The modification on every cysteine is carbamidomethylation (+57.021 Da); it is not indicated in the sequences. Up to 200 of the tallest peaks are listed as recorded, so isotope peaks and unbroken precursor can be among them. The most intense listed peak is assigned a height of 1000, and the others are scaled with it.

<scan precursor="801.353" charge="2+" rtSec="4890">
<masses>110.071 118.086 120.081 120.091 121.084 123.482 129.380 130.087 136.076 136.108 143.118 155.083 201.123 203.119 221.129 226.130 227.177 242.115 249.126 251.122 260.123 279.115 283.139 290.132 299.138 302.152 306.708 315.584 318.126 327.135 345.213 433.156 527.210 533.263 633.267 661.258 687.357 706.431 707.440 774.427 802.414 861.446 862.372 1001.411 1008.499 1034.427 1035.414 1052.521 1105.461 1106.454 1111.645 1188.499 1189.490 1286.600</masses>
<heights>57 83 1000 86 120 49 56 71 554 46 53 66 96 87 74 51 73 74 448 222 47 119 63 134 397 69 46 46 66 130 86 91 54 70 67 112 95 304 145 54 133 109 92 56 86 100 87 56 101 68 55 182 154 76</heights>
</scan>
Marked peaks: 118.086 -> y1 +V; 249.126 -> y2 +M; 327.135 -> b2 +YY; 661.258 -> b6; 1034.427 -> b10; 1105.461 -> b11 +A; 1188.499 -> b12-H2O; 299.138 -> a2; 633.267 -> a6; 251.122 -> internal FM-CO; 279.115 -> internal FM; 120.081 -> imm(F); 136.076 -> imm(Y); 121.084 -> imm(F) iso1; 1106.454 -> b11 iso1
Peptide call: YYGGGYGSTQATFMV
Confidence: good
Mods: none; Calculated monoisotopic mass: 1600.6868 Da; Matched intensity: 54%; Bond coverage: 6 of 14; Measured neutral mass: 1600.691 Da; Order not fixed by the main ion series: G3-Y6, G7-Q10, T12-F13

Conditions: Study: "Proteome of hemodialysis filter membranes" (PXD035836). Sample: Homo sapiens. The sample: material: hemodialysis membrane eluate; clinical group: end stage renal disease; treatment: hemodialysis; extract: chaotropic buffer elution; time: day 9; method: Orbitrap Exploris 480 with FAIMS. The protease here was trypsin. Fragmentation mode: HCD.